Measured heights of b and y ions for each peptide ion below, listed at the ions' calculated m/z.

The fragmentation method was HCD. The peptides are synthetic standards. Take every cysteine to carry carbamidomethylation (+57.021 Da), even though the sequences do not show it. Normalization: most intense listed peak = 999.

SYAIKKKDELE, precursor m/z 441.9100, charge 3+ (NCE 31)
148.060 480 y1+
251.103 250 b2+
261.145 80 y2+
322.140 130 b3+
445.253 180 y7++
467.771 20 b8++
501.795 140 y8++
532.293 50 b9++
537.314 999 y9++
588.835 150 b10++
618.845 260 y10++
633.309 50 y5+
761.404 110 y6+
889.499 120 y7+

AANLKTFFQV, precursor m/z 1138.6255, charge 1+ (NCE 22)
257.124 130 b3+
370.208 430 b4+
498.303 270 b5+
599.351 400 b6+
746.420 759 b7+
769.424 200 y6+
882.508 80 y7+
893.488 969 b8+
996.551 90 y8+
1021.547 999 b9+

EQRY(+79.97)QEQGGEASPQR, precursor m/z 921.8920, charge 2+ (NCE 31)
175.119 539 y1+
400.230 999 y3+
487.262 450 y4+
558.299 849 y5+
657.239 120 b4+
744.363 160 y7+
793.341 430 y13++
801.385 539 y8+
857.371 859 y14++
914.340 200 b6+
929.444 430 y9+
1058.486 180 y10+
1186.545 370 y11+
1285.484 390 b10+
1443.554 150 b12+

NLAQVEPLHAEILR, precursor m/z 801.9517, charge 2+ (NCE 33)
175.119 100 y1+
228.134 799 b2+
288.203 40 y2+
299.171 470 b3+
401.287 80 y3+
426.259 10 y7++
427.230 170 b4+
474.785 130 y8++
526.298 90 b5+
539.306 30 y9++
588.840 30 y10++
601.367 140 y5+
652.870 40 y11++
655.341 30 b6+
688.388 150 y12++
738.426 140 y6+
744.930 20 y13++
851.510 40 y7+
948.562 999 y8+
1002.537 20 b9+
1077.605 519 y9+
1176.674 400 y10+
1202.616 10 b11+
1304.732 220 y11+
1375.769 170 y12+

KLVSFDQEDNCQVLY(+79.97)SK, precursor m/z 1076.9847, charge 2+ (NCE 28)
147.113 40 y1+
234.145 330 y2+
242.186 60 b2+
341.255 559 b3+
428.287 160 b4+
477.174 999 y3+
575.355 160 b5+
590.259 969 y4+
689.327 240 y5+
690.382 480 b6+
732.825 50 b12++
782.359 80 b13++
818.441 70 b7+
906.861 80 y14++
947.483 180 b8+
977.416 70 y7+
1062.510 350 b9+
1091.459 380 y8+
1176.553 50 b10+
1206.486 310 y9+
1335.529 60 y10+
1464.642 170 b12+
1563.711 310 b13+
1578.614 170 y12+
1676.795 230 b14+
1812.715 270 y14+

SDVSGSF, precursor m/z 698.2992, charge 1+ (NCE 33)
166.086 559 y1+
203.066 649 b2+
253.118 999 y2+
302.135 919 b3+
310.140 160 y3+
389.167 430 b4+
397.172 300 y4+
446.188 160 b5+
533.220 210 b6+

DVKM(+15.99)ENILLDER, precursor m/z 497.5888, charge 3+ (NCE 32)
175.119 160 y1+
215.103 120 b2+
266.640 20 y4++
304.162 999 y2+
323.182 10 y5++
343.198 20 b3+
367.163 70 b6++
419.188 320 y3+
423.705 60 b7++
490.233 20 b4+
532.273 889 y4+
619.276 90 b5+
638.832 50 y10++
645.357 739 y5+
733.319 280 b6+
758.441 80 y6+
846.403 150 b7+
872.484 10 y7+
959.487 20 b8+
1001.526 20 y8+

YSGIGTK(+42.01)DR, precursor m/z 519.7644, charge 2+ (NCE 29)
175.119 60 y1+
251.103 200 b2+
290.146 20 y2+
308.124 150 b3+
309.664 20 y5++
366.206 40 y6++
375.195 30 b7++
394.717 10 y7++
421.208 20 b4+
438.233 10 y8++
460.251 60 y3+
561.299 110 y4+
618.321 999 y5+
731.405 110 y6+
788.426 589 y7+
875.458 360 y8+

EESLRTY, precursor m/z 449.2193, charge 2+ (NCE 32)
182.081 120 y1+
259.092 50 b2+
283.129 70 y2+
439.230 519 y3+
552.314 180 y4+
639.346 999 y5+
768.389 120 y6+

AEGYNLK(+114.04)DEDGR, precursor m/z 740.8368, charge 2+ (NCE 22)
201.087 140 b2+
232.140 340 y2+
258.108 150 b3+
347.167 120 y3+
421.172 120 b4+
476.210 160 y4+
530.755 100 y8++
535.215 80 b5+
591.237 350 y5+
612.286 240 y9++
640.797 999 y10++
648.299 220 b6+
705.318 110 y11++
833.375 539 y6+
890.437 240 b7+
946.459 270 y7+
1005.464 160 b8+
1060.502 649 y8+
1249.533 200 b10+
1280.587 170 y10+

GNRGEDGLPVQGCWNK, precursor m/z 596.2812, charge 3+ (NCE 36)
147.113 92 y1+
261.156 184 y2+
328.173 57 b3+
396.677 11 y6++
447.235 161 y3+
448.715 34 b9++
494.737 253 y8++
514.237 126 b5+
607.266 92 y4+
629.264 586 b6+
637.303 11 y11++
664.287 482 y5+
686.285 919 b7+
792.346 505 y6+
799.369 999 b8+
891.414 299 y7+
988.467 379 y8+
995.490 69 b10+

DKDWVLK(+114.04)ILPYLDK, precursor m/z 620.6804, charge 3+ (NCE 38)
147.113 130 y1+
244.129 130 b2+
262.140 290 y2+
318.174 80 y5++
359.156 150 b3+
375.224 310 y3+
538.287 170 y4+
545.235 90 b4+
552.327 30 y8++
635.340 999 y5+
644.304 150 b5+
748.424 320 y6+
757.388 130 b6+
861.508 180 y7+
999.526 90 b7+
1103.646 50 y8+
1112.610 30 b8+

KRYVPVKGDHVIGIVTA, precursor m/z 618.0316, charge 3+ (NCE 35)
191.103 999 y2+
285.203 30 b2+
290.171 40 y3+
322.698 30 b5++
372.232 30 b6++
448.267 20 b3+
547.335 170 b4+
590.833 719 b10++
640.367 559 b11++
653.380 10 y13++
696.909 220 b12++
702.914 20 y14++
725.420 749 b13++
743.456 70 b6+
781.962 689 b14++
831.496 220 b15++
871.551 30 b7+
1043.600 30 b9+